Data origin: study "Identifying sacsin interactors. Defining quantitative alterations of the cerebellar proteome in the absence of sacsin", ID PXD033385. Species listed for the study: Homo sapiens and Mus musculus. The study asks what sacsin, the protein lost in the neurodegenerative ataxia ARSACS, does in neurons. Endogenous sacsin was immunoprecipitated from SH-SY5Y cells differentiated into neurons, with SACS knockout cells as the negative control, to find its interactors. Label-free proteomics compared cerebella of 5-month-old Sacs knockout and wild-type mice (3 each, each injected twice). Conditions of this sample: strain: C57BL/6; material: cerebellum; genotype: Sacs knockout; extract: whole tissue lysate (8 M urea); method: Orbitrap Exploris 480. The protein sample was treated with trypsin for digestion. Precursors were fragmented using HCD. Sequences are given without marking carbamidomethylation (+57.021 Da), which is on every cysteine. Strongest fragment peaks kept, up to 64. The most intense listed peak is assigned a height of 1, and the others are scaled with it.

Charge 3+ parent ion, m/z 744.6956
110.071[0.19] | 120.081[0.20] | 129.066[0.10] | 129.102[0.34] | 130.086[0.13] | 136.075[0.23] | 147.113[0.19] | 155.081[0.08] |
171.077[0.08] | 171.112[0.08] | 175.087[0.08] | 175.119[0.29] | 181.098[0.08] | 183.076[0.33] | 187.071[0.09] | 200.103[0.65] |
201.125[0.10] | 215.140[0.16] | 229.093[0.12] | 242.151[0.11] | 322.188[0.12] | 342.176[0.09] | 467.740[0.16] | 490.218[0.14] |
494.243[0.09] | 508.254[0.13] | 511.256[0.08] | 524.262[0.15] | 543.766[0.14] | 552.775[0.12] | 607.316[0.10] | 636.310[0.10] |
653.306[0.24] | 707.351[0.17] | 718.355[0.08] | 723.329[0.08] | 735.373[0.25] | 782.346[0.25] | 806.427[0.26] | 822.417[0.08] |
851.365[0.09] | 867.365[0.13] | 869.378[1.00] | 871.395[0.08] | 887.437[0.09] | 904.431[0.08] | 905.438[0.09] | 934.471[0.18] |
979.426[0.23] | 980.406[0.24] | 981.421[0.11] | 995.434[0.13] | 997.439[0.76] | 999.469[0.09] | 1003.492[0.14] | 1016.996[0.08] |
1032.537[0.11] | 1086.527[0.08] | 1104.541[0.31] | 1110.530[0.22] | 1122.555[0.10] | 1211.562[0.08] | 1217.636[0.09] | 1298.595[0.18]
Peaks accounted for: 175.119 [y1+ +R], 322.188 [y2+ +F], 524.262 [y3+ +W(+15.99)], 653.306 [y4+ +E], 782.346 [y5+ +E], 869.378 [y6+ +S], 997.439 [y7+ +Q], 1110.530 [y8+ +L], 1211.562 [y9+ +T], 1298.595 [y10+ +S], 1016.996 [y17++], 200.103 [b2+ +AQ], 636.310 [b6+], 707.351 [b7+ +A], 934.471 [b9+ +VQ], 467.740 [b9++], 511.256 [b10++ +S], 1122.555 [b11+ +T], 851.365 [y6-H2O+], 979.426 [y7-H2O+], 980.406 [y7-NH3+], 490.218 [y7-H2O++], 183.076 [b2-NH3+], 1003.492 [b10-H2O+], 1104.541 [b11-H2O+], 552.775 [b11-H2O++], 1217.636 [b12-H2O+], 171.112 [internal-AV], 187.071 [internal-EG], 215.140 [internal-TL], 242.151 [internal-QL], 110.071 [H immonium], 120.081 [F immonium]
Ranking: {"AQLEGHAVQSTLQSEEW(+15.99)FR": "90%"}
Modifications: oxidation on W17; Intensity explained: 66%; Cleavages seen: 13 of 18; Observed mass: 2231.065 Da; Order taken from the database: A1-Q2, L3-H6, V8-Q9